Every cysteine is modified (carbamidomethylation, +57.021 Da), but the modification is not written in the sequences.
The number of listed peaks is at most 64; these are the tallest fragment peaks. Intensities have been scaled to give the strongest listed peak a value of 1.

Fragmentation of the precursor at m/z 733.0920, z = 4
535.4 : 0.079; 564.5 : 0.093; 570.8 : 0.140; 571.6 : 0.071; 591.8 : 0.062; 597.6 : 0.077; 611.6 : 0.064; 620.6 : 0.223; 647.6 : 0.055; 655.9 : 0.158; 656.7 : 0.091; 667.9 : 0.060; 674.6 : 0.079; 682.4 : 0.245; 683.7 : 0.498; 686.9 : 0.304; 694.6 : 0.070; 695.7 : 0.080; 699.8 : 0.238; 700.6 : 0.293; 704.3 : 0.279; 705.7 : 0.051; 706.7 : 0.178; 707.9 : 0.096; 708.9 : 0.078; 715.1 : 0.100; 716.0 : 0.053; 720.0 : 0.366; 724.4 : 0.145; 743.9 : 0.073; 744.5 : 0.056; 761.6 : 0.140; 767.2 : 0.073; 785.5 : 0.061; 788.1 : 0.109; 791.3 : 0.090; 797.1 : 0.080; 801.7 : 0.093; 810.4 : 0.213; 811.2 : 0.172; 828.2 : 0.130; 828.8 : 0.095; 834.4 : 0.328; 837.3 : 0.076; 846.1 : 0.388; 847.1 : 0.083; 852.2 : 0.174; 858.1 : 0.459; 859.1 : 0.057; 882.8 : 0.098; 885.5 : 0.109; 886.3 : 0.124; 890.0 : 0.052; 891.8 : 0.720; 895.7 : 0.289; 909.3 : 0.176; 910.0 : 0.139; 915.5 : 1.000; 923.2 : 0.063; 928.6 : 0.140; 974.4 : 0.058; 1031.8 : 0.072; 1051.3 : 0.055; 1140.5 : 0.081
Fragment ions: 570.8 (b(12)(2+)); 655.9 (b(14)(2+)); 683.7 (y(13)(2+) or y(6)); 699.8 (b(15)(2+)); 761.6 (y(15)-H3PO4(2+)); 791.3 (y(23)(3+)); 797.1 (y(16)-H3PO4(2+)); 810.4 (y(15)(2+)); 834.4 (y(24)(3+)); 846.1 (y(16)(2+)); 858.1 (y(25)(3+)); 890.0 (b(19)-H3PO4(2+)); 891.8 (y(26)(3+)); 895.7 (y(17)(2+) or b(27)(3+)); 915.5 (y(27)(3+)); 974.4 (b(20)(2+)); 1140.5 (b(12))
Candidate sequences:
* GEATAERPGEAAVASS[+79.9663]PSKANGQENGHVK (55%)
* GEATAERPGEAAVASSPS[+79.9663]KANGQENGHVK (40%)
* GEATAERPGEAAVAS[+79.9663]SPSKANGQENGHVK (5%)
Taxon: Mus musculus
Measured neutral mass: 2928.339 Da

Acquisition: The analysed material came from Mus musculus. Cleavage enzyme: trypsin. Tandem mass spectra were obtained on LTQ Orbitrap. Fragment tolerance: 0.5 m/z.